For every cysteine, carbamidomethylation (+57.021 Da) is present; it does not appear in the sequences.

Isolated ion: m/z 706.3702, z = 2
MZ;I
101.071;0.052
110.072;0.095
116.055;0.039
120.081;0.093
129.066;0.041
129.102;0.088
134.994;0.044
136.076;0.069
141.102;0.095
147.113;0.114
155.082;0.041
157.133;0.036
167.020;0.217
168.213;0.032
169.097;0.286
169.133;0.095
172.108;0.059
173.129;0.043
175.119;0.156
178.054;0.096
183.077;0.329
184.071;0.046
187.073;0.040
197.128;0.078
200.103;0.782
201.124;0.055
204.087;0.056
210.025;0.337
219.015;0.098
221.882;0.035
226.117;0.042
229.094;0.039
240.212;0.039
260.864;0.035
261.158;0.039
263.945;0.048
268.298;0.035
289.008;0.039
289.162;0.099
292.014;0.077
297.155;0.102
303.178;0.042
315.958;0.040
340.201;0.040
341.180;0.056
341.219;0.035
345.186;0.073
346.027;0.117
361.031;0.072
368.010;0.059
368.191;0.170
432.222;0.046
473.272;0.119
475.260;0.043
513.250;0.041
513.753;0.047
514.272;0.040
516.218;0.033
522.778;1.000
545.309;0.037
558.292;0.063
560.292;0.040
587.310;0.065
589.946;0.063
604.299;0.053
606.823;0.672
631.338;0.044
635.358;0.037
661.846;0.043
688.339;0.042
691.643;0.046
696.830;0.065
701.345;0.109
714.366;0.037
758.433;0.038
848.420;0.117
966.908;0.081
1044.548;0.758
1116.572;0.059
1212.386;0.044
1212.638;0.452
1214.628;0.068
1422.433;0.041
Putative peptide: AQPAPVFNNPQTK [99%]
Mods: none
Precursor error: +0.2 ppm
Intensity explained: 61%
Order not fixed by the main ion series: A1-Q2, P5-V6, F7-N8, P10-T12
Peak annotations: 101.071 immonium Q | 120.081 immonium F | 129.102 y1-H2O | 141.102 internal-PA-CO | 147.113 y1 | 169.097 internal-PA | 169.133 internal-PV-CO | 172.108 a2 | 183.077 b2-NH3 | 197.128 internal-PV | 200.103 b2 | 226.117 internal-QP | 229.094 internal-NN | 297.155 b3 | 368.191 b4 | 473.272 y4 | 522.778 y9^2 | 558.292 y10^2 | 587.310 y5 | 606.823 y11^2 | 661.846 y12-H2O^2 | 848.420 y7 | 1044.548 y9 | 1212.638 y11

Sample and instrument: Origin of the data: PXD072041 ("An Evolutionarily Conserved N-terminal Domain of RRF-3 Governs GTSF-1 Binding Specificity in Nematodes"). The study's record names Caenorhabditis briggsae and Pristionchus pacificus. Sample conditions: material: whole animals (gravid adults); genotype: wild type; treatment: IgG control (rabbit IgG); time: adult; extract: immunoprecipitation. Enzymatic digestion was performed using trypsin. Fragment spectra were generated by HCD and measured on Q Exactive Plus.